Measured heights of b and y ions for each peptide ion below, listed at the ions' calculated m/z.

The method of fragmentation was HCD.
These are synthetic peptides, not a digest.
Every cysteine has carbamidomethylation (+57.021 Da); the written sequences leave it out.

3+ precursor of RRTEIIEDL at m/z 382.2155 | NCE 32
132.102|100 [y1]
272.154|95 [b4++]
385.238|50 [b6++]
507.272|46 [b8++]
328.696|40 [b5++]
449.759|35 [b7++]

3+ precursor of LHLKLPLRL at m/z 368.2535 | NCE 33
498.340|100 [y4]
251.150|71 [b2]
401.287|31 [y3]
249.674|27 [y4++]
364.234|24 [b3]
288.203|14 [y2]
611.424|13 [y5]
739.519|12 [y6]
246.668|9 [b4++]
492.329|6 [b4]
852.603|4 [y7]
495.335|3 [y8++]
303.210|2 [b5++]
605.413|1 [b5]
370.263|1 [y6++]
306.216|1 [y5++]
426.805|1 [y7++]
486.329|1 [b8++]
132.102|1 [y1]
351.737|1 [b6++]

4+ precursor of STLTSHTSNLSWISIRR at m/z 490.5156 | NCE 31
666.873|100 [y11++]
490.604|97 [y12+++]
590.992|71 [y15+++]
616.349|63 [y10++]
553.297|62 [y14+++]
175.119|48 [y1]
778.918|43 [y13++]
189.087|35 [b2]
735.402|33 [y12++]
519.615|32 [y13+++]
829.442|21 [y14++]
459.269|17 [y7++]
572.833|16 [y9++]
531.336|12 [y4]
415.753|8 [y6++]
515.811|6 [y8++]

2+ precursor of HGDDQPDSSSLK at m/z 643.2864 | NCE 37
553.200|100 [b5]
195.088|66 [b2]
733.373|59 [y7]
147.113|54 [y1]
425.142|50 [b4]
521.293|42 [y5]
1148.507|41 [y11]
765.280|26 [b7]
260.197|22 [y2]
1091.485|20 [y10]
347.229|17 [y3]
310.115|17 [b3]
1026.376|15 [b10]
383.144|15 [b7++]
434.261|15 [y4]
976.458|13 [y9]
426.660|13 [b8++]
852.312|13 [b8]
861.431|8 [y8]
939.344|8 [b9]
1139.460|4 [b11]
636.320|4 [y6]
650.253|2 [b6]

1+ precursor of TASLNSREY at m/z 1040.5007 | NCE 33
730.384|100 [b7]
859.427|99 [b8]
554.257|41 [y4]
668.300|35 [y5]
939.453|32 [y8]
487.251|27 [b5]
467.225|22 [y3]
868.416|22 [y7]
781.384|21 [y6]
574.283|20 [b6]
173.092|17 [b2]
373.208|16 [b4]
311.124|12 [y2]

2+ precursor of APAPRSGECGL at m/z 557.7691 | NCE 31
875.404|100 [y8]
946.441|64 [y9]
169.097|57 [b2]
522.251|42 [y10++]
766.384|24 [b8]
189.123|24 [y2]
983.436|22 [b10]
240.134|19 [b3]
132.102|17 [y1]
1043.494|12 [y10]
926.415|12 [b9]
349.154|8 [y3]

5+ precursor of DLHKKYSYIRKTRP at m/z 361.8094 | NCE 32
510.801|100 [y8++]
385.753|86 [y6++]
467.285|54 [y7++]
592.333|49 [y9++]
329.211|35 [y5++]
656.380|27 [y10++]
116.071|25 [y1]
526.307|23 [y12+++]
501.314|14 [y4]
373.219|13 [y3]
720.428|9 [y11++]
272.172|9 [y2]
480.621|8 [y11+++]
366.177|5 [b3]
229.118|3 [b2]
311.687|3 [b5++]

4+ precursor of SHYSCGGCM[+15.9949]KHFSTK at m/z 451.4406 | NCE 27
584.766|100 [y10++]
225.098|75 [b2]
556.255|40 [y9++]
526.888|39 [y13+++]
475.194|35 [b4]
708.297|30 [y12++]
388.162|27 [b3]
664.781|23 [y11++]
482.261|18 [y4]
527.744|17 [y8++]
390.179|14 [y10+++]
335.193|14 [y3]
619.320|13 [y5]
443.523|13 [y11+++]
147.113|12 [y1]
371.172|11 [y9+++]
472.534|8 [y12+++]
248.160|7 [y2]
447.729|7 [y7++]
346.626|7 [b6++]
635.224|7 [b5]
241.634|7 [y4++]
572.574|6 [y14+++]
310.164|3 [y5++]
352.165|3 [y8+++]
441.167|3 [b11+++]
749.267|3 [b7]
374.211|3 [y6++]
375.137|2 [b7++]
692.246|2 [b6]
318.116|2 [b5++]